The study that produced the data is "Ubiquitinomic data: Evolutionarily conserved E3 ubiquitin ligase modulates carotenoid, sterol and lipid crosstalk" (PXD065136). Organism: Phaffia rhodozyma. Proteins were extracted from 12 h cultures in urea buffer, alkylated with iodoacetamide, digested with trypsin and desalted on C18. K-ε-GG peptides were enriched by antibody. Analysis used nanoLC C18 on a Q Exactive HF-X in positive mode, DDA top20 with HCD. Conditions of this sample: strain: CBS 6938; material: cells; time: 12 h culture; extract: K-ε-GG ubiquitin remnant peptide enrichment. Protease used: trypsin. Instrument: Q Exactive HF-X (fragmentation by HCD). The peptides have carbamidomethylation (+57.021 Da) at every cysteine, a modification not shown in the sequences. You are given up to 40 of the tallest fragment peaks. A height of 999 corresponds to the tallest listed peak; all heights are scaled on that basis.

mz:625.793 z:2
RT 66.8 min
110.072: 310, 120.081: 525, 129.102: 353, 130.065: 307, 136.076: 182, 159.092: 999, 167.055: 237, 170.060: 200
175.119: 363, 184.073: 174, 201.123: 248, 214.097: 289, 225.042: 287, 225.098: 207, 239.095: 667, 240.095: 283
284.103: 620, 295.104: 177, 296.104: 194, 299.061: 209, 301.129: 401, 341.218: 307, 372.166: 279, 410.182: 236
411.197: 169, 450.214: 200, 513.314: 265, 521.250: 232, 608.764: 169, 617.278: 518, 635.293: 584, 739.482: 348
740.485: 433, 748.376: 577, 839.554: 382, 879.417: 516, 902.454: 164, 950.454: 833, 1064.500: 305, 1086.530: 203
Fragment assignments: {"y1 +R": 175.119, "y4 +GSM": 450.214, "y5 +A": 521.250, "y6 +N": 635.293, "y7 +L": 748.376, "y8 +M": 879.417, "y9 +A": 950.454, "y10 +N": 1064.500, "b2 +WN": 301.129, "b3 +A": 372.166, "b2-NH3": 284.103, "prec-NH3^2+": 617.278, "immonium W": 159.092}
Best hit: WNAMLNAGSMR 99%
PTMs: none; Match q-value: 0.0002; Source protein: Mitochondrial import inner membrane translocase, subunit TIM23 (A0A0F7SEQ7); Order taken from the database: G8-M10